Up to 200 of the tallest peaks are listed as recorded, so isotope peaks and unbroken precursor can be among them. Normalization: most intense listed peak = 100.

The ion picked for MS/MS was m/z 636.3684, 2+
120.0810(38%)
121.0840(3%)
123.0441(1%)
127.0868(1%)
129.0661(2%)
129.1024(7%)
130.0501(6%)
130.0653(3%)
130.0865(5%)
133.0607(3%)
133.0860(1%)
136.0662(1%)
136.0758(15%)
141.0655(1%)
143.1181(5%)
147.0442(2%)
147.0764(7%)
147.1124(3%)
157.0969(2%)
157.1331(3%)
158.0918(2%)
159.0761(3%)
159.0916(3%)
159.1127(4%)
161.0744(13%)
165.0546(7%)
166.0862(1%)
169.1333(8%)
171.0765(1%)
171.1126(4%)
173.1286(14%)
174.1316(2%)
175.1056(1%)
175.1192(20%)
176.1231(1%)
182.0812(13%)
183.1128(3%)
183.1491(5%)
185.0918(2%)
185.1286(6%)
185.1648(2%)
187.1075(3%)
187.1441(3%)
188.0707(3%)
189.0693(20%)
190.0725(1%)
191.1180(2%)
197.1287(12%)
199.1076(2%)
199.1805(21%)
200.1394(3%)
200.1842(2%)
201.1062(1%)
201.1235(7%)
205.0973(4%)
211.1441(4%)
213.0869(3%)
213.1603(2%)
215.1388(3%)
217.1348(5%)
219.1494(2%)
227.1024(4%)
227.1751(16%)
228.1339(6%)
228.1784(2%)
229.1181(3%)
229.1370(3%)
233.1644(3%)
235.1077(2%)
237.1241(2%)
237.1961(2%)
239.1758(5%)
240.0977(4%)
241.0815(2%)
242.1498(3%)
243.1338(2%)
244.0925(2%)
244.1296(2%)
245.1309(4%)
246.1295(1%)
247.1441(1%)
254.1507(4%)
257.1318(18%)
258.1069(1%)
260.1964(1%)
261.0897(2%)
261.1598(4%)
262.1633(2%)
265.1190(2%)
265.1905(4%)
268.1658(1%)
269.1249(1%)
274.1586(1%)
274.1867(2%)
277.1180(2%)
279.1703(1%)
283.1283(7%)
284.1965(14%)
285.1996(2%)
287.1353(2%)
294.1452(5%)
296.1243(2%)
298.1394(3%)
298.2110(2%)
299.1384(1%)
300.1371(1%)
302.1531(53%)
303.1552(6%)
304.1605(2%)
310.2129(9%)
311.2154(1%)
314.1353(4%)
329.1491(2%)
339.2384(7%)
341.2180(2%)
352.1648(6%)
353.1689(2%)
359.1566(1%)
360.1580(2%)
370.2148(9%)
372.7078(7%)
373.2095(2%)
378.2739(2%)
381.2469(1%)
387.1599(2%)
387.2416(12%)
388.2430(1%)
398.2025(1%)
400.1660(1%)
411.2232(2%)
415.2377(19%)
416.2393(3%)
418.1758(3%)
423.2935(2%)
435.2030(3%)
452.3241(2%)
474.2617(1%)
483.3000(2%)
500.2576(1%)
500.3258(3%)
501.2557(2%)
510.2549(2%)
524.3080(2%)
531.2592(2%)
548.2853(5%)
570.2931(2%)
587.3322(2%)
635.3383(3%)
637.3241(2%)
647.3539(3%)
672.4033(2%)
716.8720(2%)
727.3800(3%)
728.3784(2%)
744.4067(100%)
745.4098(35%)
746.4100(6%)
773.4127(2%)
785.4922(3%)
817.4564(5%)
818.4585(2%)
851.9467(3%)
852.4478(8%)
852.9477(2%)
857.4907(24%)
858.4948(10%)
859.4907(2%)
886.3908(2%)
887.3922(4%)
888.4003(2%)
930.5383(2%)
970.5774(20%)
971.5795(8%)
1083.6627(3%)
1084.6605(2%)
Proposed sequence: GMILLPVIMER (confidence 90%)
Chemical formula: C57H102N14O14S2
Monoisotopic mass: 1270.7141 Da
Intensity explained: 44%
Backbone bonds with an ion: 8 of 10
Organism: Mus musculus
Annotation: {"158.0918": "y1-NH3", "161.0744": "a2", "175.1192": "y1", "176.1231": "y1 13C", "189.0693": "b2", "190.0725": "b2 13C", "274.1586": "a3", "287.1353": "y2-NH3", "302.1531": "b3", "303.1552": "b3 13C", "304.1605": "b3 13C2", "310.2129": "int. LPV", "311.2154": "int. LPV 13C", "372.7078": "y6++", "373.2095": "y6++ 13C", "387.2416": "a4", "388.2430": "a4 13C", "415.2377": "b4", "416.2393": "b4 13C", "418.1758": "y3-NH3", "423.2935": "int. LLPV", "435.2030": "y3", "531.2592": "y4-NH3", "548.2853": "y4", "570.2931": "int. PVIME", "647.3539": "y5", "727.3800": "y6-NH3", "728.3784": "y6-NH3 13C", "744.4067": "y6", "745.4098": "y6 13C", "746.4100": "y6 13C2", "857.4907": "y7", "858.4948": "y7 13C", "859.4907": "y7 13C2", "970.5774": "y8", "971.5795": "y8 13C", "1083.6627": "y9", "1084.6605": "y9 13C"}

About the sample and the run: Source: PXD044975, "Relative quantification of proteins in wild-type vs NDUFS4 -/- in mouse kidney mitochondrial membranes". The sample material stems from Mus musculus. Sample details: material: kidney mitochondrial membranes; genotype: Ndufs4 knockout (-/-); health: Leigh syndrome model; time: age 4-5 weeks. Digestion: trypsin. Tandem mass spectra were obtained on Q Exactive HF by means of HCD fragmentation.